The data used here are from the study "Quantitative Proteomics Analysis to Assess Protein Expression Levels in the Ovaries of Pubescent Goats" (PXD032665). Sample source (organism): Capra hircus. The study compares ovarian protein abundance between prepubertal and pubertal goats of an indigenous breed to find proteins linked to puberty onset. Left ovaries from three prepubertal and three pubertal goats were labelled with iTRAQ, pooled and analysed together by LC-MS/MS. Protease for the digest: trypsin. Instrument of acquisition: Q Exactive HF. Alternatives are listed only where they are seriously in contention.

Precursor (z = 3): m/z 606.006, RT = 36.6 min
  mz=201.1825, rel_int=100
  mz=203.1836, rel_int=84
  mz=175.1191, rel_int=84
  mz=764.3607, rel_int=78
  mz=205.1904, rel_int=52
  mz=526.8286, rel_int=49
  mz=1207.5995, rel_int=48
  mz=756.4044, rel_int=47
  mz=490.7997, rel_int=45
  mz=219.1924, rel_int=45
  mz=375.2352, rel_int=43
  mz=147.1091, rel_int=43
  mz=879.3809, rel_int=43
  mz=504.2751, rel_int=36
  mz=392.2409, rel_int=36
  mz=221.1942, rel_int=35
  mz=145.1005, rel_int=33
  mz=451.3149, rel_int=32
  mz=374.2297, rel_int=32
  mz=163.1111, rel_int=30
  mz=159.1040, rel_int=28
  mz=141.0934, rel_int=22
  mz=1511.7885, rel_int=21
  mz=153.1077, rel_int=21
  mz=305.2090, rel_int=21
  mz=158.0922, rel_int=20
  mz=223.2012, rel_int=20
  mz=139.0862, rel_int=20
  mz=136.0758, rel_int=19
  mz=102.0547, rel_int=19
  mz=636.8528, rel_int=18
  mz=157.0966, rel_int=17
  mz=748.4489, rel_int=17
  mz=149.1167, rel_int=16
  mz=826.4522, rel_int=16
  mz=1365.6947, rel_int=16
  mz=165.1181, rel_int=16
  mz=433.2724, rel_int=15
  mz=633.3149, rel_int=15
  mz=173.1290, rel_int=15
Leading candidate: (+304.21)-SLK(+304.21)DMEESIR, 99%
Modifications: an iTRAQ 8-plex tag on the N-terminus and an iTRAQ 8-plex tag on K3
Monoisotopic mass: 1815.0022 Da
Share of listed intensity explained: 37%
Observed mass: 1814.996 Da
Stretches of unproven order: L2-K3, S8-I9
Explained peaks: {"y1": 175.1191, "y3": 375.2352, "y4": 504.2751, "y5": 633.3149, "y6": 764.3607, "y7": 879.3809, "b1": 392.2409, "b4^2": 526.8286, "y1-17": 158.0922, "b8-17": 1511.7885, "b8-17^2": 756.4044, "imm. E": 102.0547, "cleaved tag": 305.2090}